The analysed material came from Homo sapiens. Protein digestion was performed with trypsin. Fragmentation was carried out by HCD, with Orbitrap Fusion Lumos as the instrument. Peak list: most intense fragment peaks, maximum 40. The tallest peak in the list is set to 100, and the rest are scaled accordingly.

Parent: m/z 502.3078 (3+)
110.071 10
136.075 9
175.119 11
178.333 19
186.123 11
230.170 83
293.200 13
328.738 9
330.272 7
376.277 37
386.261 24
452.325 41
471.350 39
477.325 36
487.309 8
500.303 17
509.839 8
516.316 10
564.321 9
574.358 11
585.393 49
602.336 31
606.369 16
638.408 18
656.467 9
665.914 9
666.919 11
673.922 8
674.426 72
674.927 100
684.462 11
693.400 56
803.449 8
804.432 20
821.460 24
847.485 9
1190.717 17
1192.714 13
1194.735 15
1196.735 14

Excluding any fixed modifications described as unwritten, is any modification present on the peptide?
Yes, it bears a TMT 6/10/11-plex tag on K2 and a TMT 6/10/11-plex tag on K9.

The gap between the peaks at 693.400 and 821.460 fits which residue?
It works out to 128.060, which fits glutamine (Q) (residue mass 128.059).

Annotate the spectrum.
y1: 376.277
y2: 477.325
y3: 606.369
y4: 693.400
y5: 821.460
b2: 471.350
b3: 585.393
b3 2+: 293.200
b4: 684.462
y5-H2O: 803.449
y5-NH3: 804.432
a4: 656.467
cleaved tag: 230.170

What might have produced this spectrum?
1. LK(+229.16)NVQSETK(+229.16) - 0.99

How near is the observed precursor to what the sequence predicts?
Calculation gives m/z 502.3082, hence an error of -0.7 ppm.

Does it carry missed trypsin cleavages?
1 missed: after K2.

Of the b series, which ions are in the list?
b2, b3 and b4.

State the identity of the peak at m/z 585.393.
The peak at m/z 585.393 is b3: the first 3 residues (LKN), charge 1+.